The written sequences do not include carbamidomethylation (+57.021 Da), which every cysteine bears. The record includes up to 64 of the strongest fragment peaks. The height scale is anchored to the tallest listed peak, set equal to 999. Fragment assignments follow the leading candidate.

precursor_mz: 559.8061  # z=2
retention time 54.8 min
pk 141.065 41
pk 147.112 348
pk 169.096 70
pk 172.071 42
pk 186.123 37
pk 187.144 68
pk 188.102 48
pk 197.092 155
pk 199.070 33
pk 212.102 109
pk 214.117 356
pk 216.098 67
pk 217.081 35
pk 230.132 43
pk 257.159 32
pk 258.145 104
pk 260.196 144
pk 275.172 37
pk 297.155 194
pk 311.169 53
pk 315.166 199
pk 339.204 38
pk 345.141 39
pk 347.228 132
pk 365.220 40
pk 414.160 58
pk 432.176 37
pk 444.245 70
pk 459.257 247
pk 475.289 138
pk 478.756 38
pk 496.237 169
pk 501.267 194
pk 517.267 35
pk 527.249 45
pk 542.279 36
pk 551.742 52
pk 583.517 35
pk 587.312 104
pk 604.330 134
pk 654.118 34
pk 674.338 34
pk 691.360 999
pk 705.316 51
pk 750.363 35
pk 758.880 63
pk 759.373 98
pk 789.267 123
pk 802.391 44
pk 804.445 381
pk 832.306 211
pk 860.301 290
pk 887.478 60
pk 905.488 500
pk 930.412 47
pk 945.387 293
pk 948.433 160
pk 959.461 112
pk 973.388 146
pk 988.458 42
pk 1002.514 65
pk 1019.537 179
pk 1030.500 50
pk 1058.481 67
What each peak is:
y1 +K	147.112
y2 +I	260.196
y3 +S	347.228
y4 +Q	475.289
y5 +E	604.330
y6 +S	691.360
y7 +L	804.445
y8 +T	905.488
y9 +N	1019.537
b2 +VN	214.117
b3 +T	315.166
y6-NH3	674.338
y8-H2O	887.478
y8-H2O++	444.245
y9-NH3	1002.514
y9-H2O++	501.267
b2-NH3	197.092
b3-H2O	297.155
a2	186.123
int. NT-CO	188.102
int. SE-H2O	199.070
int. NT	216.098
int. SE	217.081
int. SEQ	345.141
First choice: VNTLSEQSIK (high, 99%)
Modified residues: none; Calculated mass: 1117.5979 Da; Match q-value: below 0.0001; Protein match: Gliding motility ABC transporter (B9G79_13485, A0A1Z3NAL5); Organism: Bdellovibrio bacteriovorus

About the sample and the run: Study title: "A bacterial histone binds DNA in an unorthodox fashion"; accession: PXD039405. Sample details: organism: Bdellovibrio bacteriovorus; material: cells; extract: whole cell extract; method: Q Exactive, HCD, 120 min gradient. Proteolysis was carried out with trypsin. Ion dissociation was performed by HCD.